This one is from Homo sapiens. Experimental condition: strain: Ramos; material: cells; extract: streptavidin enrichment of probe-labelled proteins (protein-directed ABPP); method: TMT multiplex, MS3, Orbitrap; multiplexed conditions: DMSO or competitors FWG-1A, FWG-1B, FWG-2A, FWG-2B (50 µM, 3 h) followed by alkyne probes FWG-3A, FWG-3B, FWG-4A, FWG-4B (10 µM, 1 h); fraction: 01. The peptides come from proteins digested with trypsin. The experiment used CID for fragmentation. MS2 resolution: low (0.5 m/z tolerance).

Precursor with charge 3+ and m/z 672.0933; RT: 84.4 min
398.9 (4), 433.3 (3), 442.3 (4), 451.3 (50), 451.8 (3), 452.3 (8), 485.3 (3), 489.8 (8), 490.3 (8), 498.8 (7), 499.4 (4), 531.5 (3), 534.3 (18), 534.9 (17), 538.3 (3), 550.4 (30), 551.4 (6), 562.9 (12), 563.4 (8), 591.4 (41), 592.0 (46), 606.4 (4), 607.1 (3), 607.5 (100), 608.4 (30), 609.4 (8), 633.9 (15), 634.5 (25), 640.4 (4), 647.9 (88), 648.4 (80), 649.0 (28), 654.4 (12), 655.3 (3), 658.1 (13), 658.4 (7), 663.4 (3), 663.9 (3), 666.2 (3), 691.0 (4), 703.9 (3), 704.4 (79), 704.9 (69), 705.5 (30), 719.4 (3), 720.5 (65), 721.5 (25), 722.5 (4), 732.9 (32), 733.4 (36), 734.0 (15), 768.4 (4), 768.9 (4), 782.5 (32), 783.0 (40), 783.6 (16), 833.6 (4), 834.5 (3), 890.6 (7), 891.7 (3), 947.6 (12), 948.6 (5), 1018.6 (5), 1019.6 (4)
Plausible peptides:
#1 [+304.2071]-LIHQSLAGGIIGVK[+304.2071] (prob. 0.99)
Modifications: a TMTpro tag on the N-terminus and a TMTpro tag on K14
Theoretical neutral mass: 2013.2596 Da
Share of listed intensity explained: 54%
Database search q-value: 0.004
Protein: Heterogeneous nuclear ribonucleoprotein K (HNRNPK, P61978)
Protein positions: 150-163
Observed mass: 2013.258 Da
Specificity: one end was not made by the enzyme
Interpreted peaks:
- y1, 451.3
- b2, 531.5
- b7²⁺, 534.3
- y2, 550.4
- y2 13C, 551.4
- b8²⁺, 562.9
- b9²⁺, 591.4
- y3, 607.5
- y3 13C, 608.4
- a3, 640.4
- b10²⁺, 647.9
- b11²⁺, 704.4
- y4, 720.5
- y4 13C, 721.5
- b12²⁺, 732.9
- b13²⁺, 783.0
- y5, 833.6
- y6, 890.6
- y6 13C, 891.7
- y7, 947.6
- y7 13C, 948.6
- y8, 1018.6
- y8 13C, 1019.6